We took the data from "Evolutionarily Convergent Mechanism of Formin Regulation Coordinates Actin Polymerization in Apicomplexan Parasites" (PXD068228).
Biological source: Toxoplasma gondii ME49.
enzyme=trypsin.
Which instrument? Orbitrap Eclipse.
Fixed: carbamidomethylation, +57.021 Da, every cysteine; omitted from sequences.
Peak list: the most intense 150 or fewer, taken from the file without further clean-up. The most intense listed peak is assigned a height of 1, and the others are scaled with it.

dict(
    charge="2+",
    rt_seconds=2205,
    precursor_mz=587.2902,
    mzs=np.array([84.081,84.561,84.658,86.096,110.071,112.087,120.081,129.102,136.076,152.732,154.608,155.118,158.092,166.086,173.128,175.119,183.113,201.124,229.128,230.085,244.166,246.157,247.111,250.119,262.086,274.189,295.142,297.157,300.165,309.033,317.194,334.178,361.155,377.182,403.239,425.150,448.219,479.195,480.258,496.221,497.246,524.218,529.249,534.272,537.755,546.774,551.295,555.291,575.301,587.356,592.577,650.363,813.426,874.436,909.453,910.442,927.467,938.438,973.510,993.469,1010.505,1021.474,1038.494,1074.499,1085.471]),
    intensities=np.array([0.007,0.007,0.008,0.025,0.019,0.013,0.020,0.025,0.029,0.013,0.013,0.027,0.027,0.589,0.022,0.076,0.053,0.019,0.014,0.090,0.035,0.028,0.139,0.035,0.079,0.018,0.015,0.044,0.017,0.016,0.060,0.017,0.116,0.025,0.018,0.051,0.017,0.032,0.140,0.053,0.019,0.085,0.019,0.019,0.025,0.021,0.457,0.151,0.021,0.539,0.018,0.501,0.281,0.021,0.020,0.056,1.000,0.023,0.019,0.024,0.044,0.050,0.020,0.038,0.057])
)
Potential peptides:
- VM(+15.99)NYVAYAAR - very high, 99%
Mass error: +0.9 ppm
Intensity explained: 66%
Protein match: Alba 1 (TGME49_221380, S8GTT2)
Neutral mass: 1172.566 Da
Fragment ions:
ion	m/z
y8	927.467
y6	650.363
y5	551.295
y7	813.426
precursor-CH4SO(2+)	555.291
y4	480.258
b2	247.111
b3	361.155
b4	524.218
internal-M(+15.99)N	262.086
y1	175.119
y3	317.194
y8-NH3	910.442
a4	496.221
b2-CH4SO	183.113
internal-M(+15.99)NY	425.150
y9-CH4SO	1010.505
b3-CH4SO	297.157
y9	1074.499
Y immonium	136.076
y2	246.157
y1-NH3	158.092
internal-NYV	377.182
y9(2+)	537.755
y5-NH3	534.272
y9-NH3(2+)	529.249
internal-YVA	334.178
y3-NH3	300.165
internal-NYVA	448.219
y2-NH3	229.128
R-NH3 immonium	112.087